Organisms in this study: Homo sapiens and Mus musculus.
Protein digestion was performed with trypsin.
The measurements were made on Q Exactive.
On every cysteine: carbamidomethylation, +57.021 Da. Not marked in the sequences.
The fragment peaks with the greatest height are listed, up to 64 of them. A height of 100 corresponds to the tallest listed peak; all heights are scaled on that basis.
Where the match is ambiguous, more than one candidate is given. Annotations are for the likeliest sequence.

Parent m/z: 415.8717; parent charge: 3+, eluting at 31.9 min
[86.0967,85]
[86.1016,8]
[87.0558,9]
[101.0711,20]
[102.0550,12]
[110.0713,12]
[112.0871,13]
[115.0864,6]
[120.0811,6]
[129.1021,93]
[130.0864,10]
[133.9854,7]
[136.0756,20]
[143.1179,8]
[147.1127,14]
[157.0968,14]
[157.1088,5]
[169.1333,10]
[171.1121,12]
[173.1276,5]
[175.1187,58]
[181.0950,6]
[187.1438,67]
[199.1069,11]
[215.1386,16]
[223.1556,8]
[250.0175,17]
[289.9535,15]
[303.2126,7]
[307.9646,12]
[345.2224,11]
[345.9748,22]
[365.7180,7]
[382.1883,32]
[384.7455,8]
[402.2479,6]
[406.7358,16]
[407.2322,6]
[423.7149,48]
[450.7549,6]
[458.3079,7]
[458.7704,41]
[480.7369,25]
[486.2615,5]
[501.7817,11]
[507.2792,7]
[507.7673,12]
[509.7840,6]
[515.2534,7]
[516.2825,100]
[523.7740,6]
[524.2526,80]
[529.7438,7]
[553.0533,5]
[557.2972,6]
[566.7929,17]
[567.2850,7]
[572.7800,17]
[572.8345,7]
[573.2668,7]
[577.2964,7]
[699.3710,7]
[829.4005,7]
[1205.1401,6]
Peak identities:
175.1187	y1
423.7149	y7^2
480.7369	y8^2
524.2526	y9^2
572.7800	y10^2
382.1883	y10^3
199.1069	b2
157.1088	y1-H2O
829.4005	y7-NH3
181.0950	b2-H2O
171.1121	a2
87.0558	imm N
102.0550	imm E
112.0871	imm R-NH3
Call: TPSNPTGMERR
Posterior probability: 99%
Modified residues: none | Molecular formula: C49H84N18O18S | Theoretical neutral mass: 1244.5932 Da | Mass error: +0.1 ppm | Bond coverage: 5 of 10 | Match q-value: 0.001 | Precursor neutral mass: 1244.593 Da | Residues whose order the peaks leave open: P5-R10